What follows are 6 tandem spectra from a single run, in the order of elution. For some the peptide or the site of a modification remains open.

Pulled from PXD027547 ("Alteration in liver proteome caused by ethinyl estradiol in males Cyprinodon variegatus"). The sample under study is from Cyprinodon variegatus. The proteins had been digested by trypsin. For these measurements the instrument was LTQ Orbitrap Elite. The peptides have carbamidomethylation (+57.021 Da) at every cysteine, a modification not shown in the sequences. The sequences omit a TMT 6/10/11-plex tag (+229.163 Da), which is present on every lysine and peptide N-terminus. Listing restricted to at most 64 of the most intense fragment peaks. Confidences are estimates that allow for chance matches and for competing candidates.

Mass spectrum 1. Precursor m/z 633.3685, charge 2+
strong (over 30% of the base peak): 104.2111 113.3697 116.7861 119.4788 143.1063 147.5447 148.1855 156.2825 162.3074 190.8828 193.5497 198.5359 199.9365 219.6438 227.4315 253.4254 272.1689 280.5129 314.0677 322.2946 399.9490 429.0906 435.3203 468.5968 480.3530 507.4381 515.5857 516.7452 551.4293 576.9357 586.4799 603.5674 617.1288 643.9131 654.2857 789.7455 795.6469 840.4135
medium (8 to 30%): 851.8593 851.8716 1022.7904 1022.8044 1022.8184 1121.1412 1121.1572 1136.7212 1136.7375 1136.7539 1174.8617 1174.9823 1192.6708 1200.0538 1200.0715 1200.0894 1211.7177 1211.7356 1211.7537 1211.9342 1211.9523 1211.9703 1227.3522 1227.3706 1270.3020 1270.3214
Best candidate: unidentified

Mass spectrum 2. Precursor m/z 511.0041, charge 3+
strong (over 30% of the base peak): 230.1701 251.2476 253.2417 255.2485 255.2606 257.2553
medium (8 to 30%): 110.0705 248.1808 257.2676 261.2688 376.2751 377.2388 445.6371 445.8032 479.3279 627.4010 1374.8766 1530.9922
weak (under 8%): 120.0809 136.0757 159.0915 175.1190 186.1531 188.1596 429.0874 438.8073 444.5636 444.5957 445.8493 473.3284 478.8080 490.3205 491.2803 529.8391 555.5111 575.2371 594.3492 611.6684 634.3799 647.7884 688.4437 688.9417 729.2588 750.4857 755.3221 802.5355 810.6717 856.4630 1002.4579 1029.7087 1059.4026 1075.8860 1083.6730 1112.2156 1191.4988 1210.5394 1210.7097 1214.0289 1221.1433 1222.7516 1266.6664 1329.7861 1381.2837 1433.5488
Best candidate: FIGKPGPK
P(correct): 70%
Assignments: [(120.0809, "imm. F"), (230.1701, "whole tag"), (376.2751, "y1"), (377.2388, "b1"), (473.3284, "y2"), (490.3205, "b2"), (529.8391, "b6++"), (627.4010, "y4"), (1530.9922, "parent")]

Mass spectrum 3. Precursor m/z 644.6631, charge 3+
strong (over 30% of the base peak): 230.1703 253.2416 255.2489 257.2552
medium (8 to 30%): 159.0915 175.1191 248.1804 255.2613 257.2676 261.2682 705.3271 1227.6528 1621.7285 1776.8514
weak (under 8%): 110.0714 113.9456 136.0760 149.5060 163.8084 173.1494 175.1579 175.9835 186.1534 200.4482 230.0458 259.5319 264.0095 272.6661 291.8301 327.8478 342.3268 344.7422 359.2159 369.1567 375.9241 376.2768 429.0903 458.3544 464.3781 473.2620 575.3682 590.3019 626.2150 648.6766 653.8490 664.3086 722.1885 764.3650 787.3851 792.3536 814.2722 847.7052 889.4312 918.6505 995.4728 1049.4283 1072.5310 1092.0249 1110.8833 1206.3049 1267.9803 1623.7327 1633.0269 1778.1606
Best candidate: ESGSDSWKQYMR
P(correct): 55%
Assignments: [(136.0760, "imm. Y"), (159.0915, "imm. W"), (175.1191, "y1"), (230.1703, "whole tag"), (359.2159, "b1"), (590.3019, "b4"), (705.3271, "b5"), (764.3650, "a6"), (787.3851, "y11++"), (792.3536, "b6"), (1227.6528, "y7")]

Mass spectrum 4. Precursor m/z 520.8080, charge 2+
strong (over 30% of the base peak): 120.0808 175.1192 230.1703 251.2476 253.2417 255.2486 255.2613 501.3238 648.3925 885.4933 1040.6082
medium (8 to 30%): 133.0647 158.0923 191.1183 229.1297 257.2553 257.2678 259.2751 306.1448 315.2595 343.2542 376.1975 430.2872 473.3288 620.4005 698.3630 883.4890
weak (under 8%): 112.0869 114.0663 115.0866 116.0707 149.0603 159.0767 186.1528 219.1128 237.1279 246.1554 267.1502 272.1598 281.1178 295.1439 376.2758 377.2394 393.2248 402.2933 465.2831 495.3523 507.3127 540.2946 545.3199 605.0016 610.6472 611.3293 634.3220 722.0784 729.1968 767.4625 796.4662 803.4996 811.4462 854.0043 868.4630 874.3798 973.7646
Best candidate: LSAFFAR
P(correct): 95%
Mass error: -0.3 ppm
Source protein: Glucose-6-phosphate 1-dehydrogenase (A0A3Q2D628)
Protein positions: 96-102
Species: Cyprinodon variegatus
Stretches of unproven order: none
Assignments: [(112.0869, "imm. R-NH3"), (120.0808, "imm. F"), (158.0923, "y1-NH3"), (175.1192, "y1"), (229.1297, "y2-NH3"), (230.1703, "whole tag"), (246.1554, "y2"), (306.1448, "int SAF"), (315.2595, "a1"), (343.2542, "b1"), (376.1975, "y3-NH3"), (393.2248, "y3"), (402.2933, "a2"), (430.2872, "b2"), (473.3288, "a3"), (501.3238, "b3"), (540.2946, "y4"), (611.3293, "y5"), (620.4005, "a4"), (648.3925, "b4"), (698.3630, "y6"), (1040.6082, "parent")]

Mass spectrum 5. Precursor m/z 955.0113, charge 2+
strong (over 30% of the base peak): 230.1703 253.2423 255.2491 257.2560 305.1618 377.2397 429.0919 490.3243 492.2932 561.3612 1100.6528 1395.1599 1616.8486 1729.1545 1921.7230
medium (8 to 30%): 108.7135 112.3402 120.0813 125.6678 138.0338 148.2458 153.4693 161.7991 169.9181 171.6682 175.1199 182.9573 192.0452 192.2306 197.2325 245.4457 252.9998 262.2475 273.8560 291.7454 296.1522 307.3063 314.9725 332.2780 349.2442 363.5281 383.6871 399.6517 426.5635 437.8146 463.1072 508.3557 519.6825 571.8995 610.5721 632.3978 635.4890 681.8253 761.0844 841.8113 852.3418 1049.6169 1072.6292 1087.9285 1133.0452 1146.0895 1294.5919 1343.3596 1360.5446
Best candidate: FLAAPPSGNFADAVFR
P(correct): 75%
Assignments: [(120.0813, "imm. F"), (175.1199, "y1"), (230.1703, "whole tag"), (305.1618, "y2-NH3"), (349.2442, "a1"), (377.2397, "b1"), (490.3243, "b2"), (492.2932, "y4"), (561.3612, "b3"), (632.3978, "b4")]

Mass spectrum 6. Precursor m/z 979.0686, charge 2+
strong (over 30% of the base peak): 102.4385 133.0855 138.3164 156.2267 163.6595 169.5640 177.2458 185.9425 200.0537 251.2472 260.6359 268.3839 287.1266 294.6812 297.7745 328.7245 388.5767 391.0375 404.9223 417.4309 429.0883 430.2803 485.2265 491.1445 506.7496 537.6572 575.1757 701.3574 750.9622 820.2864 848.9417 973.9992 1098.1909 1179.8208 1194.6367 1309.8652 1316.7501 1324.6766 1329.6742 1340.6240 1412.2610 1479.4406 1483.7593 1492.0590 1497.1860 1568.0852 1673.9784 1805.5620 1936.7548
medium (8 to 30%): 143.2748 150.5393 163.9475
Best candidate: unassigned